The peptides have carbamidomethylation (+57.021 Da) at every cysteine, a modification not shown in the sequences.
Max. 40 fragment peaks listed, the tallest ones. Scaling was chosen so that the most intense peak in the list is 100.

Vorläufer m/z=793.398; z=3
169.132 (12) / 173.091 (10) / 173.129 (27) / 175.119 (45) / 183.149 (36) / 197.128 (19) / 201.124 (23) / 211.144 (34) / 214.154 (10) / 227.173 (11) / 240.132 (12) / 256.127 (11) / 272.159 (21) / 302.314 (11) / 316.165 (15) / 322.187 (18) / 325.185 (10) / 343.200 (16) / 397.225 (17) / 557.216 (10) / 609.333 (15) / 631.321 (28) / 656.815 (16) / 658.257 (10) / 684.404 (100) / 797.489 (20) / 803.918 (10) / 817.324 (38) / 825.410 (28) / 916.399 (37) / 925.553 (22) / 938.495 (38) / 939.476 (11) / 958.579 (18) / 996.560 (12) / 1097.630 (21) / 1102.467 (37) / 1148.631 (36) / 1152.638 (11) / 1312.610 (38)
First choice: GGEPSETPNPDSITAQLPVLAER
ID confidence: 90%
PTMs: none | Chemical formula: C101H164N28O38 | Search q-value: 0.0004 | Precursor neutral mass: 2377.172 Da | Order not shown by the fragments: G1-E6, T7-I13, T14-A15, P18-E22
Annotation:
  175.119 y1
  684.404 y6
  797.489 y7
  925.553 y8
  1097.630 y10
  557.216 b6
  803.918 y15-NH3(2+)

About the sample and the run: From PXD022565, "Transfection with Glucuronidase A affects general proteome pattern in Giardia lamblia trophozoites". This one is from Giardia duodenalis assemblage B. The study tests how stable transfection with a plasmid expressing a foreign gene (E. coli glucuronidase A, GusA, with a puromycin resistance marker) changes the whole proteome of Giardia lamblia WBC6 trophozoites. Untransfected and GusA-transfected trophozoites were compared by label-free shotgun proteomics with three biological replicates each and three repeat injections. Sample details: strain: WBC6; material: trophozoites; genotype: wild type (untransfected); medium: modified TYI-S-33. Enzyme: trypsin. The peptide ions were fragmented by HCD; the mass spectrometer was Q Exactive HF.